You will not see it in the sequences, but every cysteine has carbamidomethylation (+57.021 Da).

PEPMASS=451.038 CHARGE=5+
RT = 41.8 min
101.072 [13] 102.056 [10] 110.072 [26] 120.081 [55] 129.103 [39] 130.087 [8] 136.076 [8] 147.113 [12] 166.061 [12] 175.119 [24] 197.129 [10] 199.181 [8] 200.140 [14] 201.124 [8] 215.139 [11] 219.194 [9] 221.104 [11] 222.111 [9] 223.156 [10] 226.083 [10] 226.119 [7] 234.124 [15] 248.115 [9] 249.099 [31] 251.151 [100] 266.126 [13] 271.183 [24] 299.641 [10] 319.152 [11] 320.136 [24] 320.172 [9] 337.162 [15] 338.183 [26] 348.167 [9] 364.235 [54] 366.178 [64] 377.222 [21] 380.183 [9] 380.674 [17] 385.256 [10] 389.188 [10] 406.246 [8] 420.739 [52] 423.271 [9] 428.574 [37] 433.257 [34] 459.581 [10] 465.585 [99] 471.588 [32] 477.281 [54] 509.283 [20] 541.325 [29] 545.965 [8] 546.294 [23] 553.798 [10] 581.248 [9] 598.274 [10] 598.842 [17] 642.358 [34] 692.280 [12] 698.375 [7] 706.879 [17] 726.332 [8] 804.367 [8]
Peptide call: QHAFNQLESDKLSPDRPIR
Match probability: 99%
Other candidates: none found
Modified residues: none; Theoretical neutral mass: 2250.1505 Da; Intensity explained: 46%; Protein: Polypeptide N-acetylgalactosaminyltransferase 16 (GALNT16, Q8N428); Protein's organism: Homo sapiens; Measured neutral mass: 2250.154 Da
Fragment matches: 175.119 is y1, 385.256 is y3, 271.183 is y4²⁺, 377.222 is y6²⁺, 420.739 is y7²⁺, 477.281 is y8²⁺, 541.325 is y9²⁺, 598.842 is y10²⁺, 642.358 is y11²⁺, 428.574 is y11³⁺, 706.879 is y12²⁺, 471.588 is y12³⁺, 509.283 is y13³⁺, 266.126 is b2, 337.162 is b3, 598.274 is b5, 299.641 is b5²⁺, 726.332 is b6, 248.115 is b2-H2O, 249.099 is b2-NH3, 319.152 is b3-H2O, 320.136 is b3-NH3, 581.248 is b5-NH3, 101.072 is a1, 201.124 is int(LS), 102.056 is imm. E, 110.072 is imm. H, 120.081 is imm. F

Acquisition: The sample was taken from Homo sapiens. The sample: material: kidney tissue; method: LC-MS/MS, Q Exactive HF. Digested with trypsin. Fragmentation type: HCD.